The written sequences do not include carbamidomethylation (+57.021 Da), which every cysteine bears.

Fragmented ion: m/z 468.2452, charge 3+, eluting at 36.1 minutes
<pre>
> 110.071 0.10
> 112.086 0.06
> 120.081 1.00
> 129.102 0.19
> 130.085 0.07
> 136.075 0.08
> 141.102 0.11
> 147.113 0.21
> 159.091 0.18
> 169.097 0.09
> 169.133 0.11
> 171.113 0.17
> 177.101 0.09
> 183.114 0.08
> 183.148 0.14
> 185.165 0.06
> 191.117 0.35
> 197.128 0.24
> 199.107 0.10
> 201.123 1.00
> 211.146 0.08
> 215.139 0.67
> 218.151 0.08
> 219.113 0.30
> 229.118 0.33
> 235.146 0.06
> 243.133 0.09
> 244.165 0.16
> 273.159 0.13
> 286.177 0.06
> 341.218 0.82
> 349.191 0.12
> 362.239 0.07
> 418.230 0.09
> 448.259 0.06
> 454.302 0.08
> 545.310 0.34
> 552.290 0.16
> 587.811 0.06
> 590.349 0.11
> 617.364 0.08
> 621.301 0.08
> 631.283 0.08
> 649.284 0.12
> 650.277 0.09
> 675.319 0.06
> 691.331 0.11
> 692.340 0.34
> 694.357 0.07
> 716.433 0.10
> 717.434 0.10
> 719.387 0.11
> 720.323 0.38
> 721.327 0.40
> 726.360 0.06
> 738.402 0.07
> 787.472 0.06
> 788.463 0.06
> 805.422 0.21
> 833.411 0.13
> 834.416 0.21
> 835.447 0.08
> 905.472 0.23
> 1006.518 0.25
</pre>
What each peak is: y1 (147.11), y3 (362.24), y5 (590.35), y6 (719.39), y7 (905.47), y8 (1006.52), y9++ (552.29), y10++ (587.81), b2 (229.12), y1-H2O (129.10), y1-NH3 (130.09), a2 (201.12), immonium W (159.09)
Plausible peptides:
1. DLAPTWEDLSKK (near certain)
Precursor error: -0.2 ppm
Matched intensity: 25%
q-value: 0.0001
Protein's organism: Bos taurus
Stretches of unproven order: D1-L2, D8-L9, S10-K11

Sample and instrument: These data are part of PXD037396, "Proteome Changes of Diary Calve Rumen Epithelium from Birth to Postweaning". The sample comes from Bos taurus. Recorded for this sample: strain: Holstein; material: rumen epithelium. The digestion used trypsin. How were the spectra acquired? On Q Exactive HF, using HCD.